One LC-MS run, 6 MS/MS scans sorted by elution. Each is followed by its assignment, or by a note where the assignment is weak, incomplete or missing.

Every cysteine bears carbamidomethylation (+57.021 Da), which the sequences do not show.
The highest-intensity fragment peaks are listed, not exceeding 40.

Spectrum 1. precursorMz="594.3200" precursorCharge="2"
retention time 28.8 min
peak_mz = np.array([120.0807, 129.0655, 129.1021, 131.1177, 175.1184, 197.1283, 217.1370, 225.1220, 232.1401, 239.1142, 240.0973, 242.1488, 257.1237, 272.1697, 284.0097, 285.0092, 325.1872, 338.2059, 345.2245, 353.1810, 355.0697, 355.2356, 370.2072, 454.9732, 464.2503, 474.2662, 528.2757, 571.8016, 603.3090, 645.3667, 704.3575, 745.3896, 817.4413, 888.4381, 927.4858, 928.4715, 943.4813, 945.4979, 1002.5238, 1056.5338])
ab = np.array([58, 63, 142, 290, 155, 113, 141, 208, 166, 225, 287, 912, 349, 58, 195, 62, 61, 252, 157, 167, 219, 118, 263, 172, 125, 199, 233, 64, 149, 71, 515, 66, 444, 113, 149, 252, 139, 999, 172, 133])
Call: IQQLTEEIGR via the M+1 peak, probable
Chemical formula: C50H87N15O18
Monoisotopic mass: 1185.6354 Da
From protein: Nucleoprotein TPR (TPR, P12270)
Species: Homo sapiens
Measured neutral mass: 1186.625 Da (M+1 peak)
Fragment matches: 945.50 y8 | 242.15 b2 | 704.36 y6 | 817.44 y7 | 257.12 int. QQ | 370.21 b3 | 928.47 y8-NH3 | 528.28 y9-H2O²⁺ | 225.12 b2-NH3 | 474.27 y4 | 353.18 b3-NH3 | 232.14 y2 | 345.22 y3 | 175.12 y1 | 927.49 y8-H2O | 603.31 y5 | 1056.53 y9-NH3 | 464.25 y8-H2O²⁺

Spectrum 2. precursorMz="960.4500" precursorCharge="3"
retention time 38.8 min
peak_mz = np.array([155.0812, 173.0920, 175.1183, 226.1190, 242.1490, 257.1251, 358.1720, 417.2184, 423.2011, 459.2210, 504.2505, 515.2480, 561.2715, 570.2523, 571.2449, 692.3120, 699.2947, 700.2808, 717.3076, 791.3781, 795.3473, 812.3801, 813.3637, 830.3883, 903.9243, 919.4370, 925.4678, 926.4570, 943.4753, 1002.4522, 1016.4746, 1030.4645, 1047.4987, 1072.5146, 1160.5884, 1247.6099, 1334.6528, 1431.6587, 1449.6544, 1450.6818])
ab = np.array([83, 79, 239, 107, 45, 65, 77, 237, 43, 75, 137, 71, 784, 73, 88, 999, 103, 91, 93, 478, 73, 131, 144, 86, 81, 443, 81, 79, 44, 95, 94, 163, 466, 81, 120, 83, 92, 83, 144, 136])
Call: ATANTEEIIEGNSVDSSIQQVMGSGGQR via the M+1 peak, favoured / ATANTEEIIEGN[Deamidated]SVDSSIQQVMGSGGQR, outside chance
From protein: GA-binding protein subunit beta-2 (GABPB2, Q8TAK5)
Species: Homo sapiens
Measured neutral mass: 2878.328 Da (M+1 peak)
Fragment matches, assuming the first: 692.31 y7 | 561.27 y6 | 791.38 y8 | 1047.50 y10 | 919.44 y9 | 175.12 y1 | 417.22 y4 | 1030.46 y10-NH3 | 813.36 b8-NH3 | 1449.65 y14 | 504.25 y5 | 812.38 b8-H2O | 1160.59 y11 | 226.12 b3-H2O | 699.29 b7-H2O | 1016.47 y20-NH3²⁺ | 717.31 b7 | 1334.65 y13 | 700.28 b7-NH3 | 571.24 b6-NH3 | 830.39 b8 | 155.08 b2-H2O | 1431.66 y14-H2O | 1247.61 y12 | 1072.51 b10 | 925.47 b9-H2O | 903.92 y18²⁺ | 926.46 b9-NH3 | 173.09 b2 | 358.17 b4 | 459.22 b5 | 570.25 b6-H2O | 515.25 y10-H2O²⁺ | 257.13 int. QQ | 242.15 int. IQ | 943.48 b9

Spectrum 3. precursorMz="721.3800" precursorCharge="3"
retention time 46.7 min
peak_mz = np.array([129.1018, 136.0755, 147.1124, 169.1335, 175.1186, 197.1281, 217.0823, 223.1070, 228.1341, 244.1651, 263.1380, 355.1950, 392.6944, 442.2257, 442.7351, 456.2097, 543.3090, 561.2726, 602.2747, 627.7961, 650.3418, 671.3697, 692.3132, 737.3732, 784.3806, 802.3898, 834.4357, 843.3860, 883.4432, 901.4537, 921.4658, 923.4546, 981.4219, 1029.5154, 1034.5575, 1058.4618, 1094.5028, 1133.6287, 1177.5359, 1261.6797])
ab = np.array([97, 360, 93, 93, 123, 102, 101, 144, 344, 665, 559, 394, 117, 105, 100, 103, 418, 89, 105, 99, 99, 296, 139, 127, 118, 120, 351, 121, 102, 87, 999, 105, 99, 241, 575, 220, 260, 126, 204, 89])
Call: TDGTVQLSVQVISYQGIEPK, secure
Chemical formula: C95H156N24O33
Monoisotopic mass: 2161.1267 Da
From protein: GA-binding protein alpha chain (GABPA, Q06546)
Species: Homo sapiens
Measured neutral mass: 2161.118 Da
Fragment matches: 921.47 y8 | 244.17 y2 | 1034.56 y9 | 543.31 y5 | 355.20 y3-H2O | 136.08 imm(Y) | 834.44 y7 | 228.13 int. VQ | 671.37 y6 | 1029.52 b10 | 1133.63 y10 | 802.39 b8 | 784.38 b8-H2O | 602.27 b6 | 456.21 b5-H2O | 883.44 b9-H2O | 217.08 b2 | 129.10 y1-H2O | 147.11 y1 | 1261.68 y11 | 901.45 b9

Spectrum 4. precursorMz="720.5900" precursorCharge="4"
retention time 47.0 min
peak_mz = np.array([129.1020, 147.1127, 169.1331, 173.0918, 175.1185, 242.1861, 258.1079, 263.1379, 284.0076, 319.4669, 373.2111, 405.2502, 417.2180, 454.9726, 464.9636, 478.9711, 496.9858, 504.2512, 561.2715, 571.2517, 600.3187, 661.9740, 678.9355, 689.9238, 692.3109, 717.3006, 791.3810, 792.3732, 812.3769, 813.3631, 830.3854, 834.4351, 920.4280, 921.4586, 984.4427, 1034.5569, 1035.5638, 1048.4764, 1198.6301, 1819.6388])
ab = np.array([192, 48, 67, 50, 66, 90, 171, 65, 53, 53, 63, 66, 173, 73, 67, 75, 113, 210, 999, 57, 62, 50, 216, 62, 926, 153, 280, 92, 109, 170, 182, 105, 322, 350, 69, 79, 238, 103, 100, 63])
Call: ATANTEEIIEGNSVDSSIQQ[Deamidated]VMGSGGQR, favoured / ATANTEEIIEGNSVDSSIQQVMGSGGQR via the M+1 peak, outside chance
From protein: GA-binding protein subunit beta-2 (GABPB2, Q8TAK5)
Species: Homo sapiens
Measured neutral mass: 2878.331 Da
Fragment matches, assuming the first: 561.27 y6 | 692.31 y7 | 920.43 y9 | 791.38 y8 | 504.25 y5 | 830.39 b8 | 417.22 y4 | 258.11 int. QQ[Deamidated] | 813.36 b8-NH3 | 717.30 b7 | 812.38 b8-H2O | 1048.48 y10 | 175.12 y1 | 173.09 b2

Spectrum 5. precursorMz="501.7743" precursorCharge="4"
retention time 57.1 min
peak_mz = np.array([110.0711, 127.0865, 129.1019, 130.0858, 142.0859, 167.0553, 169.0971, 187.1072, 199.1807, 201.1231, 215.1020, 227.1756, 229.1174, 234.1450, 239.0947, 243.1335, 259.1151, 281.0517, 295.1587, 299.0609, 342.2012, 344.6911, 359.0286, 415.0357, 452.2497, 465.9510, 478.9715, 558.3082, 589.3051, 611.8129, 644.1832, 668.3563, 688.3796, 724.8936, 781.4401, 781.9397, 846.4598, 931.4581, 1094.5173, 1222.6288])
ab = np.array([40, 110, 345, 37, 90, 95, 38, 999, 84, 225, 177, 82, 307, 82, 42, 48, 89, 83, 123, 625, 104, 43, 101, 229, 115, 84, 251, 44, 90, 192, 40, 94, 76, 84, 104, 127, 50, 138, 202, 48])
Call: DVVELLIKYGADVHAFSK, secure
Chemical formula: C93H146N22O27
Monoisotopic mass: 2003.0728 Da
From protein: GA-binding protein subunit beta-2 (GABPB2, Q8TAK5)
Species: Homo sapiens
Measured neutral mass: 2003.068 Da
Fragment matches: 187.11 a2 | 129.10 y1-H2O | 229.12 int. VE | 201.12 int. VE-CO | 1094.52 y10 | 611.81 y11²⁺ | 215.10 b2 | 931.46 y9 | 781.94 y14²⁺ M+1 | 295.16 y5²⁺ | 452.25 y4 | 342.20 int. VEL | 781.44 y14²⁺ | 668.36 y12²⁺ | 589.31 y5 | 199.18 int. LL-CO | 724.89 y13²⁺ | 234.15 y2 | 227.18 int. LL | 688.38 y6 | 1222.63 y11 | 243.13 int. EL | 344.69 y6²⁺ | 110.07 imm(H) | 130.09 y1-NH3

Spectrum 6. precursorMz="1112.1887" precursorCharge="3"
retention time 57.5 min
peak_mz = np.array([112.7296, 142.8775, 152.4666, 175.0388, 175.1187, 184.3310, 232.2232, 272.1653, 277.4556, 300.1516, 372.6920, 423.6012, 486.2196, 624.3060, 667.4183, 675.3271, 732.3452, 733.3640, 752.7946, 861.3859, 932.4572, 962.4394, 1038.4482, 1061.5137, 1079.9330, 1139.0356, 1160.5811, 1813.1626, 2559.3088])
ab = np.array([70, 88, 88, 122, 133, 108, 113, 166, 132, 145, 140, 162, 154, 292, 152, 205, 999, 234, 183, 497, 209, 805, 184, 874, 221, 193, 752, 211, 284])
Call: QQPNGVDFTM[Oxidation]VEEVAEVDAVVVTEGELEER, probable
Chemical formula: C141H224N36O55S
Monoisotopic mass: 3333.5558 Da
From protein: GA-binding protein subunit beta-2 (GABPB2, Q8TAK5)
Species: Homo sapiens
Measured neutral mass: 3333.544 Da
Fragment matches: 732.35 y6 | 1061.51 y9 | 962.44 y8 | 1160.58 y10 | 861.39 y7 | 624.31 b6 | 675.33 y5 | 300.15 int. EVA | 175.12 y1

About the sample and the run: Organism of origin: Homo sapiens. Proteolysis: trypsin. Fragmented using HCD.